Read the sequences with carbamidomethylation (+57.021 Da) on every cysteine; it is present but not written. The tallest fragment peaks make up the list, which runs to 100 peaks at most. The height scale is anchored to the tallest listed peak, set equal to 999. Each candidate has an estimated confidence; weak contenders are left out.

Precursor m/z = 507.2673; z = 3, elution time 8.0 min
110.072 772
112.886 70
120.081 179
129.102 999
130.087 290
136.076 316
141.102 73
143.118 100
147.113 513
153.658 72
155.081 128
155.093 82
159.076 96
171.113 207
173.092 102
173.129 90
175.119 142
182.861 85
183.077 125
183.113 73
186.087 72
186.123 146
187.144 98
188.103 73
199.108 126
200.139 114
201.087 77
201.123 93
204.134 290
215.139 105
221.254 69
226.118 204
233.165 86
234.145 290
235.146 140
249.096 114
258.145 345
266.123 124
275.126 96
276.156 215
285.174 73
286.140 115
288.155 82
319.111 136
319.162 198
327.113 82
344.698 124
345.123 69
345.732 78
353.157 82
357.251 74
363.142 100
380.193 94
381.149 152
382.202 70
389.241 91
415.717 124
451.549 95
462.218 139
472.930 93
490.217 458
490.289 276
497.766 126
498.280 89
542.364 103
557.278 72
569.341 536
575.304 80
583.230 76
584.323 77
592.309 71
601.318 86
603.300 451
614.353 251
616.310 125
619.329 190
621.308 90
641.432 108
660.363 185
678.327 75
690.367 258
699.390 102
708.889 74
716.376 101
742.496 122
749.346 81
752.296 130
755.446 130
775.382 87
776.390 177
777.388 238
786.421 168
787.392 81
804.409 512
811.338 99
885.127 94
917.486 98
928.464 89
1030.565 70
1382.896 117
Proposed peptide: NTHHLINAETIEK, confident
Modifications: none
Calculated monoisotopic mass: 1518.7791 Da
Mass error: +0.7 ppm
Share of listed intensity explained: 39%
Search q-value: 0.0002
Protein: Glyoxylate reductase 1 (GOR1, P53839)
Protein's organism: Saccharomyces cerevisiae
Observed mass: 1518.780 Da
Cleavage: one end was not made by the enzyme
Residues the ladder does not order: N1-H3
What each peak is: 110.072: immonium H; 129.102: y1-H2O; 130.087: y1-NH3; 147.113: y1; 188.103: a2; 258.145: y2-H2O; 276.156: y2; 353.157: b3; 389.241: y3; 415.717: b7 2+; 462.218: a4; 490.217: b4; 490.289: y4; 557.278: b10-H2O 2+; 575.304: a5; 584.323: y10 2+; 601.318: y5-H2O; 603.300: b5; 619.329: y5; 690.367: y6; 804.409: y7; 917.486: y8

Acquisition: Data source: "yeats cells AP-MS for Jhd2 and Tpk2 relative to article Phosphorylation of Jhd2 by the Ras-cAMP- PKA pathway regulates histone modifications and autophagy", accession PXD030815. Species of origin: Saccharomyces cerevisiae. Conditions of this sample: material: affinity-purified protein complexes from cell lysate; medium: YPD rich medium; time: grown to OD600 1.0; extract: anti-FLAG or IgG bead affinity purification, on-bead trypsin digest. Cleavage enzyme: trypsin. Instrument: Q Exactive HF; fragmentation: HCD.